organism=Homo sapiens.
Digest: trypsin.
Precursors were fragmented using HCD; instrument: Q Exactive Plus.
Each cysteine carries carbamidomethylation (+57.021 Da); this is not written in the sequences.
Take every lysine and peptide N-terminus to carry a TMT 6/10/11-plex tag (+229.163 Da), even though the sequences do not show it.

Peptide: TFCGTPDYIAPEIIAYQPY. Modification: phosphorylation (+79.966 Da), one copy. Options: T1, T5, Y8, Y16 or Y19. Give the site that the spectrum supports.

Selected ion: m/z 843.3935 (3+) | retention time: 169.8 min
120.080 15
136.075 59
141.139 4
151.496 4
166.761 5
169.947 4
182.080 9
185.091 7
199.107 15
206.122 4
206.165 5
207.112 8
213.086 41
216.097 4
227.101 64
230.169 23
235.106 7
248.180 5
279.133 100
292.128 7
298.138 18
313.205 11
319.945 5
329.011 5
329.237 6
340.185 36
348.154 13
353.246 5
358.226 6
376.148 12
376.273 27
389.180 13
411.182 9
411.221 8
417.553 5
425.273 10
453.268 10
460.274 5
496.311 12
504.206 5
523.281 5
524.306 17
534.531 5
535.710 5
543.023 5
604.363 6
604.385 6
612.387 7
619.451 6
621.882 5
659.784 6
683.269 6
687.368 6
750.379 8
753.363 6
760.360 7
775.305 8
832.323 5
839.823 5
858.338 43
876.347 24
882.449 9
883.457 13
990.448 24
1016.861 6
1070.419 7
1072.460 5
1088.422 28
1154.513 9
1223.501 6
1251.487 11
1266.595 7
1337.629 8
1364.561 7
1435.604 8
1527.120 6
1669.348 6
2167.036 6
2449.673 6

The modification sits at T1, so the peptide is T[Phospho]FCGTPDYIAPEIIAYQPY. Putting the modification on T1 matches b1 at 411.182 and b4 at 775.305; putting it on T5 does not. For b1 at 411.182, b5 at 876.347 and b7 at 1088.422, T1 gives a match and placement on Y8 gives none. ion(s): b5 at 876.347, b7 at 1088.422 and b8 at 1251.487 | fits: T1 | does not fit: Y16.

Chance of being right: 0.95
Matched peaks:
120.080,imm F
136.075,imm Y
182.080,y1
230.169,cleaved tag
279.133,y2
298.138,internal-APE
340.185,internal-PEI
376.148,internal-PDY
389.180,y3-18
411.182,b1
411.221,internal-IAPE
453.268,internal-PEII
460.274,b2-98
524.306,internal-PEIIA
687.368,internal-PEIIAY
775.305,b4
858.338,b5-18
876.347,b5
990.448,b7-98
1070.419,b7-18
1088.422,b7
1223.501,a8
1251.487,b8
1266.595,b9-98
1337.629,b10-98
1364.561,b9
1435.604,b10